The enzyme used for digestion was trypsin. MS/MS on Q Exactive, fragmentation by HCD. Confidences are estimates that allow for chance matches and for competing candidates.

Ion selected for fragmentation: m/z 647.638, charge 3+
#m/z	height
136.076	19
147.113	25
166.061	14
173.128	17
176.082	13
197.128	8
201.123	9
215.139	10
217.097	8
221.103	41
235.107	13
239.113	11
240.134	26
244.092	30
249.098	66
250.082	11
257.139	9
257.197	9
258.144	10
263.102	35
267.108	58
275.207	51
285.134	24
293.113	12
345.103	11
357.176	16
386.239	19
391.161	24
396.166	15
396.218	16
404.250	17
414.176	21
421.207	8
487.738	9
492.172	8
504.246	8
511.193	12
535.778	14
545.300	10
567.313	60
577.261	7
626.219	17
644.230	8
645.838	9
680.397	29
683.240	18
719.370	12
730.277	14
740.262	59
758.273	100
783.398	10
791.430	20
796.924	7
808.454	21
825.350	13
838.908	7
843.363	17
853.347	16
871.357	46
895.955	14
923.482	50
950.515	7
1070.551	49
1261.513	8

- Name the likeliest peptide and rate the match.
  EHFDDGGIFDQIYEKK
Match confidence: secure

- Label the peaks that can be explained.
  y(1) at 147.113, y(2) at 275.207, y(3) at 404.250, y(4) at 567.313, y(5) at 680.397, y(6) at 808.454, y(7) at 923.482, y(8) at 1070.551, y(8)^2+ at 535.778, b(2) at 267.108, b(3) at 414.176, b(5) at 644.230, b(7) at 758.273, b(8) at 871.357, b(11) at 1261.513, y(2)-18 at 257.197, y(3)-18 at 386.239, y(6)-17 at 791.430, y(6)-17^2+ at 396.218, b(2)-18 at 249.098, b(3)-18 at 396.166, b(4)-18 at 511.193, b(5)-18 at 626.219, b(6)-18 at 683.240, b(7)-18 at 740.262, b(8)-18 at 853.347, a(2) at 239.113, a(7) at 730.277, a(8) at 843.363, internal FD-28 at 235.107, internal EK-18 at 240.134, internal DQ at 244.092, internal HF-28 at 257.139, internal EK at 258.144, internal FD at 263.102, internal HF at 285.134, internal YE at 293.113, internal DDGG at 345.103, internal DQI at 357.176, internal FDQ at 391.161, internal YEK at 421.207, internal IFDQ at 504.246, imm Y at 136.076

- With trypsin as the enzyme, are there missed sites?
  Cleavage was missed after K15, for a total of 1.

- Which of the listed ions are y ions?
  y1, y2, y3, y4, y5, y6, y7 and y8.

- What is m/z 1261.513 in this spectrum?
  The ion at m/z 1261.513 is b(11), corresponding to the first 11 residues (EHFDDGGIFDQ), charge 1+.